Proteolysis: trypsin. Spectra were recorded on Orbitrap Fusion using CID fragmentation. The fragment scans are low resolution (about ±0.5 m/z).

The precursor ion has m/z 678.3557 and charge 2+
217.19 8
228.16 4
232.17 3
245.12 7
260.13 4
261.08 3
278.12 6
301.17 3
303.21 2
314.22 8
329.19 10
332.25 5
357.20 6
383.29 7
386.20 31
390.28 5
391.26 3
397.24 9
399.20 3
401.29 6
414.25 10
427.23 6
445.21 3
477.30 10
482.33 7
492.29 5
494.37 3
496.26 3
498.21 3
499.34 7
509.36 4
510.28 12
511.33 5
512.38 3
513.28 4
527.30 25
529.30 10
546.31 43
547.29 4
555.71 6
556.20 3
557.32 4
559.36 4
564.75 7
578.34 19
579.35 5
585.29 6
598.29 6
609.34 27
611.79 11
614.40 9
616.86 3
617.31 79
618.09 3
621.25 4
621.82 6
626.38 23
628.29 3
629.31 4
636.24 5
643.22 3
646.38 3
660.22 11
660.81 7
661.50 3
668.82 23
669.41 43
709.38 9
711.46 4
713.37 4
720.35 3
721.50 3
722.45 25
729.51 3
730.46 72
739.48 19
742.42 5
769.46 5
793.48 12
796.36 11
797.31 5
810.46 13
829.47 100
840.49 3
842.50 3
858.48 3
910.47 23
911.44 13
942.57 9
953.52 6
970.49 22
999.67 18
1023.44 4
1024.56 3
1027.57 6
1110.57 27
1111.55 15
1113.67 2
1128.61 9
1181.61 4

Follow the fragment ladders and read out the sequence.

Charge 2+ and m/z 678.3557 put the neutral mass of the precursor at 1354.697 Da.

y series, read from the C-terminus, beginning at water plus a proton (19.018):
y2 232.17: +213.15 = a gap that may be G + R, or N + V (this step gives no order)
y4 386.20: +154.03 = a gap that may be G + P (this step gives no order)
y5 546.31: +160.11 = C(+57.02)
y6 617.31: +71.00 = A
y7 730.46: +113.15 = L/I
y8 829.47: +99.01 = V
y9 942.57: +113.10 = L/I
y10 999.67: +57.10 = G
y11 1128.61: +128.94 = E
Last y ion to MH+: 227.09 = a gap that may be A + R, or K/Q + V, or L/I + N (this step gives no order)

b ions read from the N-terminal end; the starting point is a proton (1.007):
b2 228.16: +227.15 = a gap that may be A + R, or K/Q + V, or L/I + N (this step gives no order)
b3 357.20: +129.04 = E
b4 414.25: +57.05 = G
b5 527.30: +113.05 = L/I
b6 626.38: +99.08 = V
b7 739.48: +113.10 = L/I
b8 810.46: +70.98 = A
b9 970.49: +160.03 = C(+57.02)
b10 1027.57: +57.08 = G
b12 1181.61: +154.04 = a gap that may be G + P (this step gives no order)
Remainder from the last b ion to MH+ minus water: 156.08 = R

Given the precursor mass, the b ion at 1027.57 and the y ion at 232.17 break bonds that are 96.97 apart: P
Given the precursor mass, the b ion at 1181.61 and the y ion at 232.17 break bonds that are 57.07 apart: G

Reading, N- to C-terminus: <gap 227.15>EGLVLAC(+57.02)GPGR (unresolved stretches are given as masses). Read L as L or I.

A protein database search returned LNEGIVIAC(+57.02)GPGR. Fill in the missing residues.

- LN: calculated 227.127, observed 227.15
Total: 1354.703 Da calculated, 1354.697 Da from the precursor.

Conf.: 99%
Assignments: y2 at 232.17; y4 at 386.20; y5 at 546.31; y6 at 617.31; y7 at 730.46; y8 at 829.47; y9 at 942.57; y10 at 999.67; y11 at 1128.61; b2 at 228.16; b3 at 357.20; b4 at 414.25; b5 at 527.30; b6 at 626.38; b7 at 739.48; b8 at 810.46; b9 at 970.49; b10 at 1027.57; b12 at 1181.61; y5-NH3 at 529.30; y7-NH3 at 713.37; y11-H2O at 1110.57; b4-NH3 at 397.24; b5-H2O at 509.36; b5-NH3 at 510.28; b6-NH3 at 609.34; b7-NH3 at 722.45; b8-NH3 at 793.48; b9-NH3 at 953.52; a5 at 499.34; a7 at 711.46; y3 or a3 at 329.19; precursor-H2O(2+) at 669.41; b5-NH3 isotope at 511.33; y5 isotope at 547.29